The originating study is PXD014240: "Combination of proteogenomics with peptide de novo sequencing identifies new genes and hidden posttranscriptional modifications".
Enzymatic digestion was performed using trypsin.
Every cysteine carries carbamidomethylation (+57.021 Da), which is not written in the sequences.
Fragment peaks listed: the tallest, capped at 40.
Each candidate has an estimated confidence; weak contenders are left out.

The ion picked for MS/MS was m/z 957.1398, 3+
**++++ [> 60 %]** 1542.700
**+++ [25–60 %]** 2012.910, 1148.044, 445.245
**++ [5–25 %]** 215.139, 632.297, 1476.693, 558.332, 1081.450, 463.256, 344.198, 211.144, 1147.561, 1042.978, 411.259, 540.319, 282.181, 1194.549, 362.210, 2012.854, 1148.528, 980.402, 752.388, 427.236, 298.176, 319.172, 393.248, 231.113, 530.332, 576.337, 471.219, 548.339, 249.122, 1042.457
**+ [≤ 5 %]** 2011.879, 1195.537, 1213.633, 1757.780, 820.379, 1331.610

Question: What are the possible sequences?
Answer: TLFTLPIAPSASQPGGHLTCSTPSEGSR
Est. probability: 0.99

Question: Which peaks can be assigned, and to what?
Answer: 319.172 y3, 632.297 y6, 820.379 y8, 980.402 y9, 1081.450 y10, 1194.549 y11, 1331.610 y12, 1542.700 y15, 1757.780 y17, 2012.910 y20, 1042.457 y21^2+, 1147.561 y23^2+, 215.139 b2, 362.210 b3, 463.256 b4, 576.337 b5, 344.198 b3-18, 445.245 b4-18, 558.332 b5-18, 211.144 LP internal, 231.113 FT-18 internal, 249.122 FT internal, 282.181 PIA internal, 471.219 PSASQ internal

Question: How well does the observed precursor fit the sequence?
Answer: Using the theoretical m/z of 957.1431, one obtains an error of -3.5 ppm.

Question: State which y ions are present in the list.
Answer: y3, y6, y8, y9, y10, y11, y12, y15, y17, y20, y21 and y23.

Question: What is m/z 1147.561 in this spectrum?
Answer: The ion y23^2+ accounts for m/z 1147.561: the last 23 residues (PIAPSASQPGGHLTCSTPSEGSR), charge 2+.

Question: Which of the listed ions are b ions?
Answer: b2, b3, b4 and b5.